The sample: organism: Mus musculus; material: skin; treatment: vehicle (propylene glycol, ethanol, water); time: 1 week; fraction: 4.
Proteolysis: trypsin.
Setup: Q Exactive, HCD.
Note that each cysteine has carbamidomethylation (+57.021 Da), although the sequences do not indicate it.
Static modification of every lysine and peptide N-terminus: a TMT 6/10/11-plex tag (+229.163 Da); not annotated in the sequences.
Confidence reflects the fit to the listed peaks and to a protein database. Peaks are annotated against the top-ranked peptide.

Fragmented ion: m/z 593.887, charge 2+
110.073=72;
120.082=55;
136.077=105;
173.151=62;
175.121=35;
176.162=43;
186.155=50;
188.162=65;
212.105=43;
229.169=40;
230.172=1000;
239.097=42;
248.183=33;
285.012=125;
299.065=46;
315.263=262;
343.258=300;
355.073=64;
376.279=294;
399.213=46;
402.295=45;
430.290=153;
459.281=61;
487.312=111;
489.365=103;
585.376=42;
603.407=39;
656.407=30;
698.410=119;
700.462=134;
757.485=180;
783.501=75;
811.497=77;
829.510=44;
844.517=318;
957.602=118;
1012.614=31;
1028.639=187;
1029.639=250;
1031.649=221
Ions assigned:
internal-PN	212.105
cleaved tag	230.172
a1	315.263
b1	343.258
y1	376.279
a2	402.295
b2	430.290
b3	487.312
y2	489.365
p-NH3++	585.376
y3	603.407
b5	698.410
y4	700.462
y5	757.485
a6	783.501
b6	811.497
y6	844.517
Peptide: LSGPNLK (high)
Elemental formula: C48[13C]8H97N11[15N]2O14
Calculated monoisotopic mass: 1185.7487 Da
Intensity explained: 64%
Cleavages seen: 6 of 6
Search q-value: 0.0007
Protein match: AHNAK nucleoprotein (Ahnak, E9Q616)
Position in protein: 4677-4683
Observed mass: 1185.759 Da
Order not fixed by the main ion series: none